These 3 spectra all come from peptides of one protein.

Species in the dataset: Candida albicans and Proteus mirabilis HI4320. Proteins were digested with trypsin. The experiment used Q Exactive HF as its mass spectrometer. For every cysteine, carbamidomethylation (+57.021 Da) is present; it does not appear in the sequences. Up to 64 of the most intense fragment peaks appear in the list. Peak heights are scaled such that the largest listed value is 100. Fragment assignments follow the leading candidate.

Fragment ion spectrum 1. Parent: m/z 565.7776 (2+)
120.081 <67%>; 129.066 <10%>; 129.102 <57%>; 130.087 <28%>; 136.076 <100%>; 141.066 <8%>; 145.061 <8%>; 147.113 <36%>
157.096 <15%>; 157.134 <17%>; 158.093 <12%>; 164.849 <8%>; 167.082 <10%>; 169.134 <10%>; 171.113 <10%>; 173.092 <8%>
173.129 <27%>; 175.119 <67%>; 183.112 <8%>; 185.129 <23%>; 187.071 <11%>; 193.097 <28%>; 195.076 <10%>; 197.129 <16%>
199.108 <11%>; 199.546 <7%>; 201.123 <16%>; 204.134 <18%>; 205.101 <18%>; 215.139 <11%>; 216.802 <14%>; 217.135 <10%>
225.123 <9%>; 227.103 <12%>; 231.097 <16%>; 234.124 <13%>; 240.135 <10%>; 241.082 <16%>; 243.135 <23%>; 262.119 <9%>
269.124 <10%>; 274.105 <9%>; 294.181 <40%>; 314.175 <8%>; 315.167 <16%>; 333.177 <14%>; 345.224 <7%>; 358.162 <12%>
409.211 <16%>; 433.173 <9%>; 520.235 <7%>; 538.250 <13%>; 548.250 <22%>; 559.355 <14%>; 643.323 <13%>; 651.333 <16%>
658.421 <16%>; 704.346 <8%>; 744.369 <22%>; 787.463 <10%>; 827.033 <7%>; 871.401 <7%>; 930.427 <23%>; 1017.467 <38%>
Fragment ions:
* 175.119 = y1 +R
* 643.323 = y5
* 744.369 = y6 +T
* 930.427 = y8 +GE
* 1017.467 = y9 +S
* 201.123 = b2 +IS
* 158.093 = y1-NH3
* 183.112 = b2-H2O
* 240.135 = b3-H2O
* 173.129 = a2
* 274.105 = int SGE
* 120.081 = imm(F)
Possible peptides:
1) ISGETSFFSR, probability 99%

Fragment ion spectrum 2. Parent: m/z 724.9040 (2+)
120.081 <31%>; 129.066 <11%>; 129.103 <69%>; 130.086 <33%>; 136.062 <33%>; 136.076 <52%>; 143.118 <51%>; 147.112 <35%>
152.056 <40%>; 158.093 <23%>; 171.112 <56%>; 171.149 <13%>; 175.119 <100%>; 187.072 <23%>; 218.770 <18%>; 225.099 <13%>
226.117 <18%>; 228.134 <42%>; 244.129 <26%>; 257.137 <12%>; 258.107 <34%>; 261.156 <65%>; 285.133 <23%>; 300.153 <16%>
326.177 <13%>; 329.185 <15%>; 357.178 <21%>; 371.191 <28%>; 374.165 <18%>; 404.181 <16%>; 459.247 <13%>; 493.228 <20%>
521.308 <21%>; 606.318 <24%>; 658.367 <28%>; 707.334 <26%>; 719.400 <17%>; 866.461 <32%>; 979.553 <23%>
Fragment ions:
* 147.112 = y1 +K
* 261.156 = y2 +N
* 521.308 = y4 +FI
* 658.367 = y5 +H
* 866.461 = y7 +AH
* 979.553 = y8 +I
* 171.112 = b2 +VA
* 228.134 = b3 +G
* 357.178 = b4 +E
* 129.103 = y1-H2O
* 130.086 = y1-NH3
* 244.129 = y2-NH3
* 143.118 = a2
* 129.066 = int AG
* 187.072 = int GE
* 258.107 = int AGE
* 285.133 = int HF
* 300.153 = int GEL
* 371.191 = int AGEL
* 459.247 = int IAHH
* 493.228 = int AHHF
* 120.081 = imm(F)
Possible peptides:
1) VAGELIAHHFINK, probability 99%

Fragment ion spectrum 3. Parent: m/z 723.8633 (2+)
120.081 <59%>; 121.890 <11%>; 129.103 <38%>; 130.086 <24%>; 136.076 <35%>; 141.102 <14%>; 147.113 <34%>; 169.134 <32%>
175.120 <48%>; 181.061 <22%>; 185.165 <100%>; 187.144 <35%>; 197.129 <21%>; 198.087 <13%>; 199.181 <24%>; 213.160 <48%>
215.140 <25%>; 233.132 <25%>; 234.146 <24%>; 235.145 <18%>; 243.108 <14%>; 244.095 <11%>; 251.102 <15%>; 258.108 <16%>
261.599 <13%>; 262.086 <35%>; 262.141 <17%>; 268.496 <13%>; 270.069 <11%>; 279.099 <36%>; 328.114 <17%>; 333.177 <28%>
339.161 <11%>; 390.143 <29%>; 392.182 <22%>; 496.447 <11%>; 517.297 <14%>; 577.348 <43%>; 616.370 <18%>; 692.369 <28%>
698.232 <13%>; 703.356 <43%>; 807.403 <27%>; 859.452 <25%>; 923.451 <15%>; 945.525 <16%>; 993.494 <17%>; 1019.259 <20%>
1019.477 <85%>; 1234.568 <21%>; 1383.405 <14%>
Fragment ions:
* 175.120 = y1 +R
* 577.348 = y5
* 692.369 = y6 +D
* 807.403 = y7 +D
* 1019.477 = y9 +PD
* 1234.568 = y11 +TN
* 213.160 = b2 +VI
* 185.165 = a2
* 258.108 = int DAA
* 328.114 = int PDD
* 120.081 = imm(F)
Possible peptides:
1) VITNPDDDAAFLR, probability 99%

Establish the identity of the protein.
ATP-dependent DNA helicase Rep (rep, B4F1V1, Proteus mirabilis).

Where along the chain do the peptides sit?
VAGELIAHHFINK (327-339), ISGETSFFSR (371-380), VITNPDDDAAFLR (392-404).

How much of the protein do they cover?
Coverage 5% (36/673 residues).